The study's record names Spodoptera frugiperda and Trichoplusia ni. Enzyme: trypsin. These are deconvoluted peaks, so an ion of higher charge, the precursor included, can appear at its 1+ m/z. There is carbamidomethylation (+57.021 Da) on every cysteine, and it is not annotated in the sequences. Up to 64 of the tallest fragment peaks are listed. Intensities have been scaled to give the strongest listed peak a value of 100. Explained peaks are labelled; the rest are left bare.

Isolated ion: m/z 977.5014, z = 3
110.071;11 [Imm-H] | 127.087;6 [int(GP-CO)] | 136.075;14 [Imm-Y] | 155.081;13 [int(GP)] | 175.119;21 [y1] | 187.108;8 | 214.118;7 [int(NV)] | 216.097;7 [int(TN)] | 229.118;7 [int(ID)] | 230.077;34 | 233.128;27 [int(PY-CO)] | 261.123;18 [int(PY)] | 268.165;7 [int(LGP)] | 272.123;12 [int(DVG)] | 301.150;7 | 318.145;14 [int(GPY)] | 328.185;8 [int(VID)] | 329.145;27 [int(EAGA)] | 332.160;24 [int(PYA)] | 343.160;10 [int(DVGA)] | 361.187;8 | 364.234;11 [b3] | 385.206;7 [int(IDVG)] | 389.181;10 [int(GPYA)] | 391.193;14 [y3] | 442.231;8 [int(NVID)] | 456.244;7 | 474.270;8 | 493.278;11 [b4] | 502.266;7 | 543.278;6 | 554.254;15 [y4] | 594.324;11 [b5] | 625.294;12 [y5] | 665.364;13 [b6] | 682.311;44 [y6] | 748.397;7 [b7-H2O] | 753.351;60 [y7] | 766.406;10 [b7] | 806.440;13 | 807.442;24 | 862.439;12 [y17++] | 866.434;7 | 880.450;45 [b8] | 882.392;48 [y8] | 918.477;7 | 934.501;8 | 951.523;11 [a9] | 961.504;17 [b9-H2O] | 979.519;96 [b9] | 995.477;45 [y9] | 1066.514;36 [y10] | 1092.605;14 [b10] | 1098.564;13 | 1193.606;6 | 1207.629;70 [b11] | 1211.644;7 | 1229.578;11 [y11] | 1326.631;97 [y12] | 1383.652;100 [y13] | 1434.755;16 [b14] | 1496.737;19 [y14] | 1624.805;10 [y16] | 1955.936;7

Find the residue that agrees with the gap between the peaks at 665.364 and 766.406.
Subtraction gives 101.042, which matches the residue mass of threonine (T) (101.048).

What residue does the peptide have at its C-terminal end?
It is arginine (R).

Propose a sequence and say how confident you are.
- ILHETATNVIDVGALGPYALEAGAYSER [almost certain]

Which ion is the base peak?
m/z 1383.652: y13, the last 13 residues (GPYALEAGAYSER), charge 1+.

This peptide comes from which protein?
Ragulator complex protein LAMTOR1 (SFRICE_002019, A0A2H1WIV9, Spodoptera frugiperda), residues 45 to 72 (not unique: other genes encoding it, 1).